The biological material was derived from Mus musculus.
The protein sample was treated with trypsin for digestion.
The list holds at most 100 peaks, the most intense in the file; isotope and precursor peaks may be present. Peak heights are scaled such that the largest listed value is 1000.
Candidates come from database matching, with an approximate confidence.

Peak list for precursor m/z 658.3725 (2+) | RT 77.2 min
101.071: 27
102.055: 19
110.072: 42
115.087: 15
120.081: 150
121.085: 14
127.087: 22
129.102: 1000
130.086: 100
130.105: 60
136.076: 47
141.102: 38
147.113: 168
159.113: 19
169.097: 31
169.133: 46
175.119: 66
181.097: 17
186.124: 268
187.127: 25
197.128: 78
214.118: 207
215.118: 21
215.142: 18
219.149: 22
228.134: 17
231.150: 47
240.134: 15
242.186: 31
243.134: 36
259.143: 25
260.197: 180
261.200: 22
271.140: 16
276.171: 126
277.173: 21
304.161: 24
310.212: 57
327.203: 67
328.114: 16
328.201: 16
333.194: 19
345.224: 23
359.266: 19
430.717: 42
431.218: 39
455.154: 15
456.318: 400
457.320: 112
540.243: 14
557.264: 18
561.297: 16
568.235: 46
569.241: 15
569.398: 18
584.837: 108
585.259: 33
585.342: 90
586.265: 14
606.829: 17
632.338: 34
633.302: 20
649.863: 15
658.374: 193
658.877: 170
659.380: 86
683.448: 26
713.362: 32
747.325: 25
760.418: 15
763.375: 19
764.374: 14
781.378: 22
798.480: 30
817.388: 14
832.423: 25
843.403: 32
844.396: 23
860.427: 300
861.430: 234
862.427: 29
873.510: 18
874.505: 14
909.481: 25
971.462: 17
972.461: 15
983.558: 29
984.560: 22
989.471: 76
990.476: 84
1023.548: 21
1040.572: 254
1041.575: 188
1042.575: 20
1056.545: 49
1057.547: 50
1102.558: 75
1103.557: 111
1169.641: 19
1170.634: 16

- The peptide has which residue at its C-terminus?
  It is lysine (K).

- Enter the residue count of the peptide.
  Number of residues: 12.

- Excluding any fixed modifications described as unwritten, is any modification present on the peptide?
  No reportable modification.

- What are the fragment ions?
  * 147.113 = y1+ +K
* 260.197 = y2+ +L
* 359.266 = y3+ +V
* 456.318 = y4+ +P
* 569.398 = y5+ +I
* 683.448 = y6+ +N
* 798.480 = y7+ +D
* 983.558 = y9+ +GQ
* 1040.572 = y10+ +G
* 584.837 = y11++ +K
* 276.171 = b2+ +FK
* 333.194 = b3+ +G
* 633.302 = b6+ +GQD
* 860.427 = b8+ +NI
* 430.717 = b8++
* 1056.545 = b10+ +PV
* 1169.641 = b11+ +L
* 129.102 = y1-H2O+
* 130.086 = y1-NH3+
* 242.186 = y2-H2O+
* 1023.548 = y10-NH3+
* 259.143 = b2-NH3+
* 843.403 = b8-NH3+
* 649.863 = precursor-NH3++
* 658.374 = precursor++
* 310.212 = IPV internal
* 101.071 = Q immonium
* 120.081 = F immonium
* 121.085 = F immonium iso1
* 130.105 = y1-H2O+ iso1
* 261.200 = y2+ iso1
* 277.173 = b2+ iso1
* 431.218 = b8++ iso1
* 457.320 = y4+ iso1
* 585.342 = y11++ iso1
* 658.877 = precursor++ iso1
* 659.380 = precursor++ iso2
* 861.430 = b8+ iso1
* 862.427 = b8+ iso2
* 984.560 = y9+ iso1
* 1041.575 = y10+ iso1
* 1042.575 = y10+ iso2
* 1057.547 = b10+ iso1
* 1170.634 = b11+ iso1

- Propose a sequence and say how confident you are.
  FKGGQDNIPVLK, high